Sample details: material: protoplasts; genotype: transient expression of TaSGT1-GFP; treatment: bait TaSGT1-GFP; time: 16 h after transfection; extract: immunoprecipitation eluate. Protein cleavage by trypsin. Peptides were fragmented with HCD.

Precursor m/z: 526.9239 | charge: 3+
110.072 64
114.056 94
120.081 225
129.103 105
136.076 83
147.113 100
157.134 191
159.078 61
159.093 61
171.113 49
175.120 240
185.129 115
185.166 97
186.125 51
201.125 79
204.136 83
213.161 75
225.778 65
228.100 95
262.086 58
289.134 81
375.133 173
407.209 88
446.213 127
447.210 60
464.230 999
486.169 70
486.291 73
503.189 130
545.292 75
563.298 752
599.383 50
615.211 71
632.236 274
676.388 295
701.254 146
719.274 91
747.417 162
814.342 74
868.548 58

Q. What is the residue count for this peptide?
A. The peptide is 14 residues long.

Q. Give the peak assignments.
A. 464.230 (y4) | 563.298 (y5) | 676.388 (y6) | 632.236 (b5) | 175.120 (y1) | 157.134 (int LA-CO) | 375.133 (b3) | 747.417 (y7) | 701.254 (b6-H2O) | 503.189 (b4) | 446.213 (y4-H2O) | 185.129 (int LA) | 185.166 (int LV-CO) | 228.100 (b2) | 114.056 (b1) | 719.274 (b6) | 407.209 (y3) | 289.134 (y2-NH3) | 201.125 (int SL) | 213.161 (int LV) | 545.292 (y5-H2O) | 814.342 (b7-H2O) | 615.211 (b5-NH3) | 486.169 (b4-NH3) | 159.078 (int GT) | 447.210 (y4-NH3) | 262.086 (int NM(+15.99))

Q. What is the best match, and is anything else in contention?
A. (+42.01)-ANM(+15.99)QESLALVGTMR 99%